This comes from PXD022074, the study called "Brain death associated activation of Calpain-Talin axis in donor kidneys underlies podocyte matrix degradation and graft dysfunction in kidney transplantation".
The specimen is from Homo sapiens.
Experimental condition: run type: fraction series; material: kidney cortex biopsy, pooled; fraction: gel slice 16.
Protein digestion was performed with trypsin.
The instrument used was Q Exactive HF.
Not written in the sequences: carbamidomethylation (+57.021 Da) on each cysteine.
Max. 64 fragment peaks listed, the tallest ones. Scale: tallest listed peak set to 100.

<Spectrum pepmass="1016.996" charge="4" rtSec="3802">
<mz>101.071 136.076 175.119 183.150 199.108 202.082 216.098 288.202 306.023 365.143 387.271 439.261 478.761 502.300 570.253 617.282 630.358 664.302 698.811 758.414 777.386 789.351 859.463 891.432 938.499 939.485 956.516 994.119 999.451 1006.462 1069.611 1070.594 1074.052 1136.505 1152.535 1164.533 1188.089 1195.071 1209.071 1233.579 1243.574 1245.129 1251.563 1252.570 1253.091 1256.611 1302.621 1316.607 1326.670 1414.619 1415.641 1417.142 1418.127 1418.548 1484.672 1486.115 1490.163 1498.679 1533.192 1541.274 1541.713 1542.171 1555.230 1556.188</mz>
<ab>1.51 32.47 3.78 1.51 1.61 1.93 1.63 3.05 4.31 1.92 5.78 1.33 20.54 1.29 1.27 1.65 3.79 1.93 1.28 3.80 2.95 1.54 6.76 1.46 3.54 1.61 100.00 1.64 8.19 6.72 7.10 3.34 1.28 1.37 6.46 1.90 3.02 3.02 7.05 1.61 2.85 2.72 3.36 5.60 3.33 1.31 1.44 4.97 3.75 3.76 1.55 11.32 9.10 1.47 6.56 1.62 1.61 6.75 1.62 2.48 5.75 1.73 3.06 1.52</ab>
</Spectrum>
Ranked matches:
#1 SREYQLNDSASYYLNDLDRISQSNYIPTQQDVLR, 99%
Modified residues: none | Matched intensity: 83% | Source protein: Guanine nucleotide-binding protein G(i) subunit alpha-3 (GNAI3, P08754) | Location: 143-176 | Protein's organism: Homo sapiens | Observed mass: 4063.955 Da | Residues whose order the peaks leave open: R2-Q5, S9-A10, N15-R19, S23-N24
Fragment annotation: imm Q at 101.07, imm Y at 136.08, y_1 at 175.12, internal-PT at 199.11, internal-SN at 202.08, internal-SQ at 216.10, y_2 at 288.20, internal-SNY at 365.14, y_3 at 387.27, y_8(2+) at 478.76, y_4 at 502.30, internal-PTQQD at 570.25, b_11-H2O(2+) at 617.28, y_5 at 630.36, b_5 at 664.30, b_12-H2O(2+) at 698.81, y_6 at 758.41, b_6 at 777.39, b_13(2+) at 789.35, y_7 at 859.46, b_7 at 891.43, y_8-H2O at 938.50, y_8-NH3 at 939.49, y_8 at 956.52, b_25(3+) at 999.45, b_8 at 1006.46, y_9 at 1069.61, b_19(2+) at 1152.54, b_10 at 1164.53, y_20(2+) at 1188.09, b_20(2+) at 1209.07, b_21-H2O(2+) at 1243.57, b_11 at 1251.56, b_21(2+) at 1252.57, b_22(2+) at 1316.61, y_33(3+) at 1326.67, b_12 at 1414.62, b_24(2+) at 1417.14, b_25-NH3(2+) at 1490.16, b_25(2+) at 1498.68, b_26(2+) at 1555.23